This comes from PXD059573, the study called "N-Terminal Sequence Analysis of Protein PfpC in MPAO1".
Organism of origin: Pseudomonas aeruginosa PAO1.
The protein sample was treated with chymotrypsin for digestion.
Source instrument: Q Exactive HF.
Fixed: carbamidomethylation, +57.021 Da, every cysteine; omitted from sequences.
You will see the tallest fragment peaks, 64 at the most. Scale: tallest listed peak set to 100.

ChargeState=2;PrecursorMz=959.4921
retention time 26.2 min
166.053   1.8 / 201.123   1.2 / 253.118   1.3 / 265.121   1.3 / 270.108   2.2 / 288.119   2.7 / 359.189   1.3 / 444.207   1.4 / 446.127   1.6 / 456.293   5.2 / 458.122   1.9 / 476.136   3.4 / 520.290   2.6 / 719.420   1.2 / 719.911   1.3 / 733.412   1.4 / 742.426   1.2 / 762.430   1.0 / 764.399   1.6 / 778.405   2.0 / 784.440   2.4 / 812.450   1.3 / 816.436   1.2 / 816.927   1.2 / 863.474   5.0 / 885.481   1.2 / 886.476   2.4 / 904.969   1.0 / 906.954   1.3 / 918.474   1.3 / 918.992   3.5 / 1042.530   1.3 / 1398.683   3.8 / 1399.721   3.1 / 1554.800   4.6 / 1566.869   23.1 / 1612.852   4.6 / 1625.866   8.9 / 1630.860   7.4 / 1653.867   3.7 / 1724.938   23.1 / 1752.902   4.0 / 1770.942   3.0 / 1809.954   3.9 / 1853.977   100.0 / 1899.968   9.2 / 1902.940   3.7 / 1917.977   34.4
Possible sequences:
1. ATDVGIVRTQNQDRVVM(+15.99) (prob. 0.90)
Theoretical neutral mass: 1916.9738 Da
Mass error: -2.2 ppm
Matched intensity: 37%
Organism: Pseudomonas aeruginosa
What each peak is: 166.05 (y1); 265.12 (y2); 520.29 (y4); 1630.86 (y14); 288.12 (b3); 444.21 (b5); 812.45 (b8); 1398.68 (b13); 1554.80 (b14); 1653.87 (b15); 201.12 (y2-CH4SO); 456.29 (y4-CH4SO); 1042.53 (y9-CH4SO); 1566.87 (y14-CH4SO); 1612.85 (y14-H2O); 270.11 (b3-H2O); 1625.87 (a15); 1917.98 (parent)